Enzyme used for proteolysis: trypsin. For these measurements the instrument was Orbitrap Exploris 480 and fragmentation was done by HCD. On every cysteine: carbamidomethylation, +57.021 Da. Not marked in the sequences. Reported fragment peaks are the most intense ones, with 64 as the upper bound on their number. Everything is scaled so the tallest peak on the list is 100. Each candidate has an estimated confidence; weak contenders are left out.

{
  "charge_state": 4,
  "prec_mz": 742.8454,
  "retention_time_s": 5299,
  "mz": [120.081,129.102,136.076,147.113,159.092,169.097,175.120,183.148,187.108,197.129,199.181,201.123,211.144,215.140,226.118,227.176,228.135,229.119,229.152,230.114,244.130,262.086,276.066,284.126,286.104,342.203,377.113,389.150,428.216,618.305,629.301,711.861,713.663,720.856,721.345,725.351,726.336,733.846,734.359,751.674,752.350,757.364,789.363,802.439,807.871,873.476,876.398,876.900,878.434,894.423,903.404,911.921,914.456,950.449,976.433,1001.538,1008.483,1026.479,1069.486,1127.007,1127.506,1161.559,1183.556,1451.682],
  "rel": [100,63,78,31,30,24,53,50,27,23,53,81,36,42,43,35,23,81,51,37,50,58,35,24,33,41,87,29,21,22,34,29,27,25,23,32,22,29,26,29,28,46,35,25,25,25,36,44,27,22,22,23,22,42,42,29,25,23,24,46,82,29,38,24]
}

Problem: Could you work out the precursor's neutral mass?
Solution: Take the m/z, subtract 1.00728, multiply what remains by 4, and you get 2967.352 Da.

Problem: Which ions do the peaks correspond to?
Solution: y1 +R (175.12) | y4 +YYQ (629.30) | y5 +Q (757.36) | y6 +H (894.42) | y7 +N (1008.48) | y9 2+ +LN (618.31) | y11 +TD (1451.68) | y11 2+ (726.34) | y12 2+ +Y (807.87) | y13 2+ +H (876.40) | y14 2+ +A (911.92) | y15 2+ +E (976.43) | y17 2+ +SV (1069.49) | y18 2+ +D (1127.01) | y18 3+ (751.67) | y19 2+ +L (1183.56) | y19 3+ (789.36) | b2 +TC (262.09) | b3 +D (377.11) | y14-NH3 2+ (903.40) | int. DLL (342.20) | int. CDL (389.15) | imm. Y (136.08) | y13 2+ 13C (876.90) | y18 2+ 13C (1127.51)

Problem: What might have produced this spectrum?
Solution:
- TCDLLLDSVEAHYTDLNNHQYYQR (prob. 99%)

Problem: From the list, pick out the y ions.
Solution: y1, y4, y5, y6, y7, y9, y11, y12, y13, y14, y15, y17, y18 and y19.

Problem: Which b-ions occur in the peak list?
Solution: b2 and b3.

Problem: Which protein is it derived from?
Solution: Eukaryotic translation initiation factor 3 subunit H (EIF3H, A0ABP0CRI9, Sporothrix eucalyptigena), residues 262 to 285; the same sequence is also encoded elsewhere (other genes: 1).